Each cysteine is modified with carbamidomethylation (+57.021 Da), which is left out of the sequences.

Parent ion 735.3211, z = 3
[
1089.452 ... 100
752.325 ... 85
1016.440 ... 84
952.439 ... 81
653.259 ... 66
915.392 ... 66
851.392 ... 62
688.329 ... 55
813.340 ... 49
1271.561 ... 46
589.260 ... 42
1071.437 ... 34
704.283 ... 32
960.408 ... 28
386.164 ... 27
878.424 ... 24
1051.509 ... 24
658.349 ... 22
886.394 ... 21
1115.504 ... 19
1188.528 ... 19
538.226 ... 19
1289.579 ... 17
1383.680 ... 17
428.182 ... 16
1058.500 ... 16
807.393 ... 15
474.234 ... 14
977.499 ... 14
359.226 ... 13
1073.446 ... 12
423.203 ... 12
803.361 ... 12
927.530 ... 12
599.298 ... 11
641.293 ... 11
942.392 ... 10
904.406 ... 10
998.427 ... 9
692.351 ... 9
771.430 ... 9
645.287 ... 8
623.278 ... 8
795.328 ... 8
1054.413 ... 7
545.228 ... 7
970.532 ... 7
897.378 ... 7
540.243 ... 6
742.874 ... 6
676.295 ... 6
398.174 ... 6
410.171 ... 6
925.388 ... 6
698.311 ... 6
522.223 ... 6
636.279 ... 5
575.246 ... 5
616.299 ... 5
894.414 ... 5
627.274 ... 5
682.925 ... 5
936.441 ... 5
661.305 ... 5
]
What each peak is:
- b_11, 1089.452
- y_6, 752.325
- y_8, 1016.440
- y_8-CH4SO, 952.439
- y_5, 653.259
- y_7, 915.392
- y_7-CH4SO, 851.392
- y_6-CH4SO, 688.329
- b_9, 813.340
- b_13-H2O, 1271.561
- y_5-CH4SO, 589.260
- b_11-H2O, 1071.437
- b_10, 960.408
- b_4, 386.164
- y_9-CH4SO, 1051.509
- y_9, 1115.504
- b_12, 1188.528
- y_4, 538.226
- b_13, 1289.579
- internal PGTGD, 428.182
- y_4-CH4SO, 474.234
- y_3, 423.203
- b_7, 641.293
- b_10-H2O, 942.392
- y_8-H2O, 998.427
- b_7-H2O, 623.278
- b_9-H2O, 795.328
- y_7-H2O, 897.378
- b_6, 540.243
- b_8, 698.311
- internal PGTGDF, 575.246
Best hit: PSSNPGTGDFEVTYVDDTM[+15.9949]R
Confidence: 99%
Other candidates: none
Modifications: oxidation on M19
Explained intensity: 75%
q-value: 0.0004
Neutral mass: 2202.941 Da
Order taken from the database: P1-N4, P5-G6, T18-R20

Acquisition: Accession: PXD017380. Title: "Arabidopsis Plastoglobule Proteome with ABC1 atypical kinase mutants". The biological source of the sample is Arabidopsis thaliana. Sample details: strain: Col-0; time: 2.5 weeks growth; medium: soil, 16 hour photoperiod. Digestion of the proteins employed trypsin. The instrument used was Q Exactive.